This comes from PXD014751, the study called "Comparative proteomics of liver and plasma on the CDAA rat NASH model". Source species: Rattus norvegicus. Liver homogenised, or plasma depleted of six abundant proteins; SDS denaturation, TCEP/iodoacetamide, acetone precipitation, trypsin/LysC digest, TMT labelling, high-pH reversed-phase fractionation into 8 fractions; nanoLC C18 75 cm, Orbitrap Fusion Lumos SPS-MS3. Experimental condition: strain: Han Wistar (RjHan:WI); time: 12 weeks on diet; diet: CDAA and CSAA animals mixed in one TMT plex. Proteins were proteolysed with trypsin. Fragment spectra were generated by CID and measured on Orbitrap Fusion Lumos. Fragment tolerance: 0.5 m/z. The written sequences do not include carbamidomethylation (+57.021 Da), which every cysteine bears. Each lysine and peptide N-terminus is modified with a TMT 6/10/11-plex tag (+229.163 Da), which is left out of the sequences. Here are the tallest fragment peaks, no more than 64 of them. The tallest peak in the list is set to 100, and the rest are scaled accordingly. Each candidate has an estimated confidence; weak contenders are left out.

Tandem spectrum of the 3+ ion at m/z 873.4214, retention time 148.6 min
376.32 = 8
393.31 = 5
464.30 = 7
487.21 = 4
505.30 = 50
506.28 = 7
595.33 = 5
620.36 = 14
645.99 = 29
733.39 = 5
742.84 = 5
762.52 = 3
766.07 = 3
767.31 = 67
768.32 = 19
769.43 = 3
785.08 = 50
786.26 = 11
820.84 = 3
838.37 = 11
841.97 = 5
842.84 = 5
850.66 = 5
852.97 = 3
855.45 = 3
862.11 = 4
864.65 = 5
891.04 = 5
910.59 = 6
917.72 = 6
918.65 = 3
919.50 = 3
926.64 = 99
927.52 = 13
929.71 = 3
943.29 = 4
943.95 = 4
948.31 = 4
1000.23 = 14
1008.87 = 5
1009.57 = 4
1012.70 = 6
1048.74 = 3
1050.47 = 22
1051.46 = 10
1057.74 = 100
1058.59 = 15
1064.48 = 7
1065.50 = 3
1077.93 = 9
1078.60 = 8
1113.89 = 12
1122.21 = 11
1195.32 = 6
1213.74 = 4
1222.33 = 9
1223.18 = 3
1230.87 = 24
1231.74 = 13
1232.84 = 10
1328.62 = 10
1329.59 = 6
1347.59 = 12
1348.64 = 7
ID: YAMGDAPDYDRSQWLN(+0.98)EK (very high)
Chemical formula: C110[13C]8H174N26[15N]2O37S
Monoisotopic mass: 2617.2524 Da
Precursor error: -3.8 ppm
Share of listed intensity explained: 70%
Bond coverage: 12 of 17
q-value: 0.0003
Ions assigned: 376.32 (y1); 505.30 (y2); 620.36 (y3); 733.39 (y4); 919.50 (y5); 645.99 (y8(2+)); 785.08 (y10(2+)); 891.04 (y12(2+)); 926.64 (y13(2+)); 1012.70 (y15(2+)); 1077.93 (y16(2+)); 393.31 (b1); 464.30 (b2); 595.33 (b3); 767.31 (b5); 838.37 (b6); 1050.47 (b8); 1328.62 (b10); 1000.23 (b15(2+)); 1057.74 (b16(2+)); 1122.21 (b17(2+)); 487.21 (y2-H2O); 506.28 (y2 iso1); 768.32 (b5 iso1); 1051.46 (b8 iso1); 1329.59 (b10 iso1)